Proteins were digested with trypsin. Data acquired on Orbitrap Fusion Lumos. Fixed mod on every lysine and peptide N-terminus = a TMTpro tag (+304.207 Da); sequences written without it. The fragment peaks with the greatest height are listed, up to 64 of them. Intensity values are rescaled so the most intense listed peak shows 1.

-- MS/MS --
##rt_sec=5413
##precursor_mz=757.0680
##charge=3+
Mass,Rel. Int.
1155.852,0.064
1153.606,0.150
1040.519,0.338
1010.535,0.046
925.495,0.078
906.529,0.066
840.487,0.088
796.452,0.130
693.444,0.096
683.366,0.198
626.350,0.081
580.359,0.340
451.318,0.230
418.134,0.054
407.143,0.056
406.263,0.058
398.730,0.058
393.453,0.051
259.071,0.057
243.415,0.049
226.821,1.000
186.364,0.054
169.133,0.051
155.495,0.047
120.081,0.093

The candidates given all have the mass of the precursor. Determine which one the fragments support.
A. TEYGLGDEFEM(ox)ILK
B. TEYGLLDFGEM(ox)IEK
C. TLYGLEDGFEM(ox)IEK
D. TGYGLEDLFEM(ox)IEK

D: TGYGLEDLFEM(ox)IEK. Compare the matched b and y ions: 4 for A, 5 for B, 6 for C and 11 for D.

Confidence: confident, 99%
What each peak is: 580.36 [y2], 1040.52 [b7], 451.32 [y1], 683.37 [b4], 1153.61 [b8], 796.45 [b5], 693.44 [y3], 120.08 [immonium F], 840.49 [y4], 626.35 [b3], 925.50 [b6], 406.26 [b1]